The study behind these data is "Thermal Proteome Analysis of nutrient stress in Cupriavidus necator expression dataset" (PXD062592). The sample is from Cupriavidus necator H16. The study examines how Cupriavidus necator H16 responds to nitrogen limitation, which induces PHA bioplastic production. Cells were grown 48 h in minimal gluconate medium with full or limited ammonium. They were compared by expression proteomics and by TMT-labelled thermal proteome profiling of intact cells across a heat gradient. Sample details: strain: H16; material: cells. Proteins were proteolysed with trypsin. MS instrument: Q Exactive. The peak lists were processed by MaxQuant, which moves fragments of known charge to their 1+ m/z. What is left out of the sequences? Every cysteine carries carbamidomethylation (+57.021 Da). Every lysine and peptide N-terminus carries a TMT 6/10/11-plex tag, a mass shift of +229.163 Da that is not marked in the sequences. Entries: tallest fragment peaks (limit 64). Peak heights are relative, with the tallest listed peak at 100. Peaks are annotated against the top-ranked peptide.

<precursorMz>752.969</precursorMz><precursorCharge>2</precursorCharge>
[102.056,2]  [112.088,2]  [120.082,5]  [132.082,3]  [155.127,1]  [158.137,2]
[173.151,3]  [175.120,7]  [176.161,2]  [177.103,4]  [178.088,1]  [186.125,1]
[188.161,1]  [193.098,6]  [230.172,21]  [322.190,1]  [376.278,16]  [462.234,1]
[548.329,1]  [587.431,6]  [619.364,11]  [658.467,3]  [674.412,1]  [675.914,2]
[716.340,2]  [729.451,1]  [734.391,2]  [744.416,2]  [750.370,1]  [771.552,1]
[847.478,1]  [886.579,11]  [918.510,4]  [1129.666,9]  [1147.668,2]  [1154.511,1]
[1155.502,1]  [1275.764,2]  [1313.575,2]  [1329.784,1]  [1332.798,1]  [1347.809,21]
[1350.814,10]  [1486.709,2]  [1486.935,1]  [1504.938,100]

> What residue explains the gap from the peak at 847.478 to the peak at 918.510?
Here the gap is 71.032, a match for alanine (A) with its residue mass of 71.037.

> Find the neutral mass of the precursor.
Take the m/z, subtract 1.00728, multiply what remains by 2, and you get 1503.923 Da.

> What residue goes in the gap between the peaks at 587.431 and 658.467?
With a residue mass of 71.037, alanine (A) matches the gap of 71.036.

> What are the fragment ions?
376.278 (y1 +K), 548.329 (y3 +GD), 619.364 (y4 +A), 734.391 (y5 +D), 847.478 (y6 +I), 918.510 (y7 +A), 587.431 (b1 +K), 658.467 (b2 +A), 771.552 (b3 +I), 886.579 (b4 +D), 1129.666 (b7 +AGD), 1504.938 (precursor), 230.172 (intact tag)

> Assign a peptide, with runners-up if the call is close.
1. KAIDAGDK, probability 99%